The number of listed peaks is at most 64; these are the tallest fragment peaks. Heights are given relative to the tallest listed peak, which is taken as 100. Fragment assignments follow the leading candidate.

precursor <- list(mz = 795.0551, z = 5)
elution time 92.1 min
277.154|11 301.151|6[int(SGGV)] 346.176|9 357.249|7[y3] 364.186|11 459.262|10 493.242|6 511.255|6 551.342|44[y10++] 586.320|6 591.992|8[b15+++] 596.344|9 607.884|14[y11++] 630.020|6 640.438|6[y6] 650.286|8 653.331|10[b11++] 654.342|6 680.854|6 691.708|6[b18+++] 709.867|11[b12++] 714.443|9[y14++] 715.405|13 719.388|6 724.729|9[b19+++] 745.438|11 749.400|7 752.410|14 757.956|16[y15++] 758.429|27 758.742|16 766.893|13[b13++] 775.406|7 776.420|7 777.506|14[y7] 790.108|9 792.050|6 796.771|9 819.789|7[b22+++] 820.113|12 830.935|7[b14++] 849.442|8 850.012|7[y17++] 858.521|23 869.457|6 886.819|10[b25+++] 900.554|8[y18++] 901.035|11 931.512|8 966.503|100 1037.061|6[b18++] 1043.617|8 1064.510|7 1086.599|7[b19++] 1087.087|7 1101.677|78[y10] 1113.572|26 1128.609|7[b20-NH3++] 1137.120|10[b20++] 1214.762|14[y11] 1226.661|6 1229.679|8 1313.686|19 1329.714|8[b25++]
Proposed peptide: HIQLAVRNDEELNKLLGEVTIASGGVLPNIHAVLLPK - 0.90
Modifications: none; Precursor error: +0.6 ppm; Explained intensity: 42%; Measured neutral mass: 3970.239 Da

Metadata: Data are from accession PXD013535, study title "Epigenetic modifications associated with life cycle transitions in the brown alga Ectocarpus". The sample material stems from Ectocarpus siliculosus. Experimental condition: strain: Ec32; material: histones from isolated nuclei; extract: acid-extracted histones, SDS-PAGE gel band, protease digest. Cleavage enzyme: trypsin. Mass spectrometer: Q Exactive HF-X. Fragmentation method: HCD.